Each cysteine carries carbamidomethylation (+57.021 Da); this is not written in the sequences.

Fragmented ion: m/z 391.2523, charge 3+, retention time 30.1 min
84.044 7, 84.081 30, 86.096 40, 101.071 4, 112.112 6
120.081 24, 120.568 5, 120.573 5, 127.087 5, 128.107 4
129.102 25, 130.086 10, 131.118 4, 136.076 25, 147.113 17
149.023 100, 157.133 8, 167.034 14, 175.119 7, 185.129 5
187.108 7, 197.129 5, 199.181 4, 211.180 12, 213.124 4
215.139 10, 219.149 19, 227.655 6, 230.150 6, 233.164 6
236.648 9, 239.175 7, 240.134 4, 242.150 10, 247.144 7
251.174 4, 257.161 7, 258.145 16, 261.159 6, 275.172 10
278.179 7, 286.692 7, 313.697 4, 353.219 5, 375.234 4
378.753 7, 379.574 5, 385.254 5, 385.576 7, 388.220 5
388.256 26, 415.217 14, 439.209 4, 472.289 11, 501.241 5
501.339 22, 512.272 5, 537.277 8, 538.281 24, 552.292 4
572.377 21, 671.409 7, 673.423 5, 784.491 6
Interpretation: KKELTALLQK
ID confidence: secure, 99%
Modifications: none
Calculated mass: 1170.7336 Da
Matched intensity: 41%
Cleavages seen: 7 of 9
From protein: Mitotic chromosome and X-chromosome-associated protein mix-1 (mix-1, Q09591)
Residues: 806-815
Protein's organism: Caenorhabditis elegans
Observed mass: 1170.735 Da
Residues the ladder does not order: E3-L4
Assigned peaks: 84.044 is Imm-E-H2O | 84.081 is Imm-K-NH3 | 86.096 is Imm-L/I | 101.071 is Imm-Q | 129.102 is b2++ | 130.086 is y1-NH3 | 147.113 is y1 | 251.174 is y4++ | 257.161 is y2-H2O | 258.145 is y2-NH3 | 275.172 is y2 | 278.179 is y5-NH3++ | 286.692 is y5++ | 385.576 is precursor-NH3+++ | 388.256 is y3 | 415.217 is ELTA internal | 501.339 is y4 | 572.377 is y5 | 671.409 is b6 | 673.423 is y6 | 784.491 is b7

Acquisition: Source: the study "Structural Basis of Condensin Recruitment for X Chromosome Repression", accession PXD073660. Organism: Caenorhabditis elegans. The sample: treatment: BS3 cross-linking; dose: 0.5 mM BS3; extract: in-gel trypsin digest of cross-linked bands. Enzyme used for proteolysis: trypsin. MS/MS acquired on Orbitrap Ascend.